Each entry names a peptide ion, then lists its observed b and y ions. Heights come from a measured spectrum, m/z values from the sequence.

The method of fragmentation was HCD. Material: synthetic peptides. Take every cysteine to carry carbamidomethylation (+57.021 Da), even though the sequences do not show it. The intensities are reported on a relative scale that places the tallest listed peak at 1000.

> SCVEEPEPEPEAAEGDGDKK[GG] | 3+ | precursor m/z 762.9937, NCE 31
131.081;30 <y1(2+)>
248.070;660 <b2>
261.156;110 <y1>
338.667;10 <y5(2+)>
347.138;300 <b3>
389.251;130 <y2>
431.699;10 <y7(2+)>
476.181;220 <b4>
502.736;30 <y9(2+)>
504.278;30 <y3>
561.299;220 <y4>
567.257;10 <y10(2+)>
605.224;310 <b5>
615.784;920 <y11(2+)>
676.326;110 <y5>
680.305;30 <y12(2+)>
702.276;40 <b6>
728.831;890 <y13(2+)>
733.348;570 <y6>
793.352;50 <y14(2+)>
831.319;210 <b7>
841.879;1000 <y15(2+)>
862.390;280 <y7>
906.400;80 <y16(2+)>
933.427;300 <y8>
970.921;80 <y17(2+)>
1004.464;250 <y9>
1020.456;80 <y18(2+)>
1057.414;160 <b9>
1133.507;70 <y10>
1230.560;560 <y11>
1283.510;20 <b11>
1359.602;20 <y12>
1456.655;180 <y13>

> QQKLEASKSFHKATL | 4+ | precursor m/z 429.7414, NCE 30
132.102;1000 <y1>
233.150;315 <y2>
257.124;79 <b2>
285.174;34 <y5(2+)>
340.194;56 <y9(3+)>
358.708;56 <y6(2+)>
363.873;135 <y10(3+)>
385.219;652 <b3>
402.224;101 <y7(2+)>
432.282;348 <y4>
466.272;225 <y8(2+)>
487.280;56 <y13(3+)>
498.303;360 <b4>
500.775;124 <b9(2+)>
509.788;438 <y9(2+)>
528.955;90 <b14(3+)>
545.306;1000 <y10(2+)>
569.341;247 <y5>
609.828;348 <y11(2+)>
642.838;90 <b11(2+)>
666.370;112 <y12(2+)>
698.383;101 <b6>
716.409;79 <y6>
785.415;79 <b7>
803.441;247 <y7>
931.536;67 <y8>

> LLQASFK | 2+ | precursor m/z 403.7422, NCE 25
147.113;50 <y1>
227.175;300 <b2>
290.658;30 <y5(2+)>
294.181;60 <y2>
347.200;60 <y6(2+)>
355.234;40 <b3>
381.213;100 <y3>
452.250;250 <y4>
580.309;1000 <y5>
693.393;380 <y6>

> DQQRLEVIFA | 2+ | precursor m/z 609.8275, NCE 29
237.123;780 <y2>
244.093;20 <b2>
350.207;40 <y3>
385.693;110 <b6(2+)>
435.227;220 <b7(2+)>
491.769;70 <b8(2+)>
528.253;20 <b4>
565.304;40 <b9(2+)>
641.337;20 <b5>
770.379;220 <b6>
869.448;710 <b7>
975.562;20 <y8>
982.532;1000 <b8>
1129.600;10 <b9>

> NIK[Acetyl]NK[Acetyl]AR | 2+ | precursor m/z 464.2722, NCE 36
175.119;200 <y1>
228.134;50 <b2>
246.156;80 <y2>
350.709;20 <y5(2+)>
398.240;70 <b3>
416.262;120 <y3>
530.305;520 <y4>
700.410;1000 <y5>
813.494;50 <y6>

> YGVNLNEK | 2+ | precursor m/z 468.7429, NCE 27
147.113;47 <y1>
221.092;442 <b2>
276.155;47 <y2>
320.160;70 <b3>
358.701;47 <y6(2+)>
390.198;163 <y3>
434.203;23 <b4>
503.282;163 <y4>
547.287;12 <b5>
617.325;651 <y5>
716.394;395 <y6>
773.415;1000 <y7>

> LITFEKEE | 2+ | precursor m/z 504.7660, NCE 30
148.060;50 <y1>
227.175;430 <b2>
328.223;50 <b3>
341.158;20 <y5(2+)>
391.682;50 <y6(2+)>
405.198;270 <y3>
431.239;10 <b7(2+)>
448.224;20 <y7(2+)>
534.241;270 <y4>
604.334;20 <b5>
681.309;210 <y5>
782.357;1000 <y6>
861.472;10 <b7>
895.441;80 <y7>

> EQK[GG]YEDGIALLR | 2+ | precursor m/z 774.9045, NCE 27
175.119;180 <y1>
258.108;130 <b2>
288.203;180 <y2>
401.287;120 <y3>
472.324;310 <y4>
500.246;270 <b3>
585.408;30 <y5>
642.430;370 <y6>
646.354;500 <y10(2+)>
710.383;30 <y11(2+)>
757.457;340 <y7>
886.499;680 <y8>
907.379;30 <b6>
1049.563;1000 <y9>
1077.485;40 <b8>
1291.700;260 <y10>

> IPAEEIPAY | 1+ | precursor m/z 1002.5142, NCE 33
211.144;70 <b2>
253.118;20 <y2>
282.181;50 <b3>
350.171;200 <y3>
411.224;130 <b4>
463.255;40 <y4>
540.266;1000 <b5>
653.350;190 <b6>

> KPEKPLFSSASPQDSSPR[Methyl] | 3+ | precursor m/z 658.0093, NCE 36
189.135;70 <y1>
226.155;60 <b2>
286.187;80 <y2>
352.172;10 <y6(2+)>
355.198;120 <b3>
373.219;70 <y3>
400.698;590 <y7(2+)>
420.753;10 <b7(2+)>
444.215;40 <y8(2+)>
460.251;430 <y4>
483.293;70 <b4>
507.785;10 <b9(2+)>
543.303;20 <b10(2+)>
575.278;440 <y5>
693.429;50 <b6>
703.337;340 <y6>
800.390;1000 <y7>
840.498;50 <b7>
887.422;290 <y8>
927.530;30 <b8>
958.459;110 <y9>
1014.562;10 <b9>
1045.491;80 <y10>
1085.599;60 <b10>
1132.523;70 <y11>
1172.631;110 <b11>
1279.591;30 <y12>
1489.728;40 <y14>

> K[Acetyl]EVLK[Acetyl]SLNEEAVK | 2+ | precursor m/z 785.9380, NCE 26
147.113;100 <y1>
246.181;60 <y2>
300.155;590 <b2>
317.218;90 <y3>
399.224;760 <b3>
446.261;60 <y4>
512.308;250 <b4>
575.304;20 <y5>
586.830;60 <y10(2+)>
627.832;20 <b10(2+)>
636.364;70 <y11(2+)>
682.413;250 <b5>
689.346;170 <y6>
769.445;60 <b6>
802.430;150 <y7>
889.463;1000 <y8>
1059.568;750 <y9>
1125.615;20 <b9>
1172.652;740 <y10>
1254.658;30 <b10>
1271.721;590 <y11>
1400.763;80 <y12>
1424.763;30 <b12>